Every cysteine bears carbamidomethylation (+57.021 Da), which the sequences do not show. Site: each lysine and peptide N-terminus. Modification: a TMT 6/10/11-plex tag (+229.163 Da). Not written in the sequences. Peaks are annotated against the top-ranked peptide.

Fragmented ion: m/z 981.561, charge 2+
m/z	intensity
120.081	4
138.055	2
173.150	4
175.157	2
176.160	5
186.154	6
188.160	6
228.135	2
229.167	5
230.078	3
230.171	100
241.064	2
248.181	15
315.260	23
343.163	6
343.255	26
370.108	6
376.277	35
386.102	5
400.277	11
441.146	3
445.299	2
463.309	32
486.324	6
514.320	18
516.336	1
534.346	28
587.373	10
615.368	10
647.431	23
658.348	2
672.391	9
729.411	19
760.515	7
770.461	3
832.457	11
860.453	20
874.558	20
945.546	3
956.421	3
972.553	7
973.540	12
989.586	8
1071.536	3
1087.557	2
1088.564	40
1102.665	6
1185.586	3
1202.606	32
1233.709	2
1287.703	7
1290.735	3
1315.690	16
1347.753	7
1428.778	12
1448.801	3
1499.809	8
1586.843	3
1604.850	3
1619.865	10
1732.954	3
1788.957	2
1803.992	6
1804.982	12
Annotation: y1 +K = 376.277 | y2 +S = 463.309 | y3 +A = 534.346 | y4 +L = 647.431 | y5 +I = 760.515 | y6 +N = 874.558 | y7 +D = 989.586 | y8 +L = 1102.665 | y9 +M = 1233.709 | y10 +G = 1290.735 | y11 +G = 1347.753 | y12 +T = 1448.801 | y14 +GN = 1619.865 | b1 +I = 343.255 | b2 +G = 400.277 | b3 +N = 514.320 | b4 +T = 615.368 | b5 +G = 672.391 | b6 +G = 729.411 | b7 +M = 860.453 | b8 +L = 973.540 | b9 +D = 1088.564 | b10 +N = 1202.606 | b11 +I = 1315.690 | b12 +L = 1428.778 | b13 +A = 1499.809 | b14 +S = 1586.843 | y2-H2O = 445.299 | y3-H2O = 516.336 | b9-NH3 = 1071.536 | b10-NH3 = 1185.586 | a1 = 315.260 | a3 = 486.324 | a4 = 587.373 | a7 = 832.457 | a8 = 945.546 | a11 = 1287.703 | precursor-H2O^2 = 972.553 | NI internal = 228.135 | DN internal = 230.078 | LDN internal = 343.163 | tag ion = 230.171
ID: IGNTGGMLDNILASK, near certain
Modifications: only the fixed ones
Elemental formula: C79[13C]8H150N20[15N]2O26S
Cleavages seen: 14 of 14
Protein: ATP-citrate synthase (ACLY, P53396)
Order taken from the database: none

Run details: Biological source: Homo sapiens. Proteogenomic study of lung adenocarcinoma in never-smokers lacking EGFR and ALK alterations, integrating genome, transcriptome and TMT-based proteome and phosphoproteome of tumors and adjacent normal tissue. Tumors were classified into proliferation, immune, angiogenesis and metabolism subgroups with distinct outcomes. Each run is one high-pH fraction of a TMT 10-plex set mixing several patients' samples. Recorded for this sample: material: lung tissue; clinical group: never-smoker lung adenocarcinoma without EGFR or ALK alteration; extract: tryptic peptides, high-pH reversed-phase fraction, global proteome; fraction: 19. Digestion: trypsin. The measurements used Q Exactive as the mass spectrometer and HCD for fragmentation.